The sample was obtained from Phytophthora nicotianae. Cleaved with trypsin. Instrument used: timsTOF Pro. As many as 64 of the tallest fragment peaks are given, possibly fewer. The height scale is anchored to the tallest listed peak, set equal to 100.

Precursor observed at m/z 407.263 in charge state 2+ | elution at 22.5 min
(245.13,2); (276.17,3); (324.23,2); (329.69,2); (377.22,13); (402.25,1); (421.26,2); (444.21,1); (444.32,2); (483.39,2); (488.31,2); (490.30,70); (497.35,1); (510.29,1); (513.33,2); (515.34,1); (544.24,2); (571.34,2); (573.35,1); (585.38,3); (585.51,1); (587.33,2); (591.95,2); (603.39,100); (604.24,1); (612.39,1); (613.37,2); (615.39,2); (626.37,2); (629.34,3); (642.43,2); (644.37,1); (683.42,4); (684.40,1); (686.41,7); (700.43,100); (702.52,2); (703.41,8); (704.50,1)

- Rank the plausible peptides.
  IPLLTTR
ID confidence: very strong, 99%

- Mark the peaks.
  y5 (603.39) | y6 (700.43) | y4 (490.30) | y3 (377.22) | y6-NH3 (683.42) | y5-H2O (585.38) | y2 (276.17) | b3 (324.23)

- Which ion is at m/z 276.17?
  Identity of m/z 276.17: y2 - the last 2 residues (TR), charge 1+.

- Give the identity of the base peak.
  m/z 603.39 represents y5, namely the last 5 residues (LLTTR), charge 1+.

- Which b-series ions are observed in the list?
  b3.